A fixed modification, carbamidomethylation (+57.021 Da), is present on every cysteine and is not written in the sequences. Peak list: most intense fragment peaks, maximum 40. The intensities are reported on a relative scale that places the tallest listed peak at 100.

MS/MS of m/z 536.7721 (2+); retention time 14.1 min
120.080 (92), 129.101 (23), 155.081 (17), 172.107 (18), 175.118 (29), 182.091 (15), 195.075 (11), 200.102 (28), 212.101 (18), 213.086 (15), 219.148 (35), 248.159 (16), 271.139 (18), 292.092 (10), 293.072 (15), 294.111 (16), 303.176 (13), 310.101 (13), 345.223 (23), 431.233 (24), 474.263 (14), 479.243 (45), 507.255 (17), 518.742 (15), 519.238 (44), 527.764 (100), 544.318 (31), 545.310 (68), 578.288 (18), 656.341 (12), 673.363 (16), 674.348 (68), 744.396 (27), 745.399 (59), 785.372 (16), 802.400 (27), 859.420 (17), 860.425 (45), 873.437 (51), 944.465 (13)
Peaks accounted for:
- 175.118: y1
- 345.223: y3
- 474.263: y4
- 674.348: y6
- 802.400: y7
- 873.437: y8
- 200.102: b2
- 271.139: b3
- 785.372: y7-NH3
- 182.091: b2-H2O
- 172.107: a2
- 527.764: prec-H2O(2+)
Best hit: QAAQEAEGLR
Certainty: 0.99
Modified residues: none | Cleavages seen: 6 of 9 | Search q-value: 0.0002 | Source protein: Dynactin subunit 1 (dnc-1, E2JKZ0) | Protein positions: 1044-1053 | Organism: Caenorhabditis elegans | Precursor neutral mass: 1071.530 Da

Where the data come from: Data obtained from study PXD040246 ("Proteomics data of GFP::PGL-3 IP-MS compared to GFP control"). The sample was taken from Caenorhabditis elegans. Sample details: material: embryos; treatment: heat stress (26 °C); extract: GFP-Trap immunoprecipitation. The peptides result from digestion with trypsin. Instrument = Orbitrap Exploris 480; fragmentation = HCD.